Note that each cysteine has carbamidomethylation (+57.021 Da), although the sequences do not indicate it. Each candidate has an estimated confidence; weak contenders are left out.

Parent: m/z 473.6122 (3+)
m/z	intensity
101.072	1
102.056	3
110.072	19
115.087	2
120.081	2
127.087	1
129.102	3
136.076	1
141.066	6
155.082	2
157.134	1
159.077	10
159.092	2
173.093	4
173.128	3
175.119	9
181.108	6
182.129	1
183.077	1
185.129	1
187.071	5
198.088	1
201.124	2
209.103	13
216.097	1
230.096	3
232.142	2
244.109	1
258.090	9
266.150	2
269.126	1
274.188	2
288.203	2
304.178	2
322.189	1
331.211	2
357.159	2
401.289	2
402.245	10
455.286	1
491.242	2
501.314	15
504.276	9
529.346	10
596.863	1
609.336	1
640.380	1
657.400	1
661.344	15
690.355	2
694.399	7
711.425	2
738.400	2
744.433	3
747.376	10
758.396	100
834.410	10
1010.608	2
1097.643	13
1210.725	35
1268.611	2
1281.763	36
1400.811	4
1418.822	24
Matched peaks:
m/z 175.119: y1 +R
m/z 274.188: y2 +V
m/z 711.425: y6
m/z 455.286: y8^2 +VV
m/z 1010.608: y9 +T
m/z 1097.643: y10 +S
m/z 1210.725: y11 +I
m/z 1281.763: y12 +A
m/z 209.103: b2 +HA
m/z 322.189: b3 +I
m/z 609.336: b6 +STV
m/z 694.399: y6-17
m/z 596.863: y11-18^2
m/z 304.178: b3-18
m/z 181.108: a2
m/z 1418.822: precursor
m/z 110.072: immonium H
Proposed peptide: HAISTVVPSRPVR
Certainty: secure
Modified residues: none
Formula: C62H107N21O17
Theoretical neutral mass: 1417.8154 Da
Precursor error: -0.4 ppm
Bonds covered: 9 of 12
From protein: RNA-binding protein Hfq (hfq, Q9HUM0)
Location: 57-69
Observed mass: 1417.815 Da

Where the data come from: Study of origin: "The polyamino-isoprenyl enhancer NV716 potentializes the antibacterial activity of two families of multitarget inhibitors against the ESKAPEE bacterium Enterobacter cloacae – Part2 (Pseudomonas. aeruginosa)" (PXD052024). Source organism: Pseudomonas aeruginosa BWHPSA046. The sample: strain: PAO1; material: total cell lysate; extract: streptavidin enrichment of desthiobiotin-clicked proteins. Proteolysis: trypsin. Run on Q Exactive Plus. Multiply charged fragments may be listed at their singly charged m/z, since the data were charge-deconvoluted.